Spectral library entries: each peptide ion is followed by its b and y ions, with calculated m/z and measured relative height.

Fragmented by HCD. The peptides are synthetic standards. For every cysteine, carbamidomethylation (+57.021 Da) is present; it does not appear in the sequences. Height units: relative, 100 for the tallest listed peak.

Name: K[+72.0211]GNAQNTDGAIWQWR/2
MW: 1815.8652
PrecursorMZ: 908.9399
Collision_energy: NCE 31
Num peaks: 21
175.119 100 y1
258.145 26 b2
361.198 19 y2
372.188 62 b3
443.225 43 b4
451.204 10 b8++
458.743 6 y7++
489.257 28 y3
515.233 8 b10++
571.283 20 b5
675.336 48 y4
786.374 12 b7
859.457 9 y6
916.479 32 y7
1029.460 18 b10
1031.506 27 y8
1132.553 24 y9
1142.544 1 b11
1246.596 19 y10
1374.655 5 y11
1445.692 1 y12

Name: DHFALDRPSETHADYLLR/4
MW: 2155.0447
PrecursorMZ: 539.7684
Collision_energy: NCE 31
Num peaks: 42
175.119 25 y1
201.147 1 y3++
253.093 100 b2
282.679 1 y4++
288.203 10 y2
292.645 1 b5++
340.192 1 y5++
350.158 8 b6++
373.193 2 y9+++
400.162 17 b3
401.287 10 y3
402.203 1 y10+++
428.209 3 b7++
444.240 18 y7++
469.553 4 b12+++
471.199 7 b4
486.588 12 y12+++
493.232 3 b13+++
494.764 22 y8++
531.574 19 b14+++
562.625 6 y14+++
564.350 28 y4
584.283 1 b5
584.773 16 b10++
585.929 3 b15+++
586.304 43 y15+++
602.801 2 y10++
635.327 56 y16+++
651.328 8 y11++
679.377 53 y5
699.310 4 b6
703.826 2 b12++
729.378 2 y12++
739.345 1 b13++
750.414 63 y6
796.858 3 b14++
843.434 8 y14++
855.411 4 b7
878.952 1 y15++
887.473 4 y7
1168.538 1 b10
1301.648 1 y11

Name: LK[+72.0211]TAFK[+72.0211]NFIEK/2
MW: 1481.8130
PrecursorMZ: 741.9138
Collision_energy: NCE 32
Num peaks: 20
147.113 70 y1
276.155 19 y2
314.207 55 b2
389.239 13 y3
415.255 17 b3
417.242 1 b6++
486.292 5 b4
499.271 13 y7++
536.308 19 y4
585.314 2 y9++
633.361 9 b5
650.351 21 y5
668.861 9 b10++
685.372 14 y10++
833.477 1 b6
850.467 24 y6
997.535 22 y7
1068.572 34 y8
1094.588 7 b8
1169.620 100 y9

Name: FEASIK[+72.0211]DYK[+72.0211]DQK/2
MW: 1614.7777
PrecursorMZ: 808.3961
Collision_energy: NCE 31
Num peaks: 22
147.113 46 y1
275.171 12 y2
277.118 100 b2
348.155 18 b3
390.198 22 y3
435.187 15 b4
534.764 6 y7++
548.271 4 b5
590.314 19 y4
591.306 4 y8++
613.801 11 b9++
670.341 6 y10++
734.862 9 y11++
735.343 57 b11++
753.378 24 y5
868.405 54 y6
1026.478 9 b8
1068.521 62 y7
1181.605 35 y8
1268.637 23 y9
1339.674 5 y10
1468.717 3 y11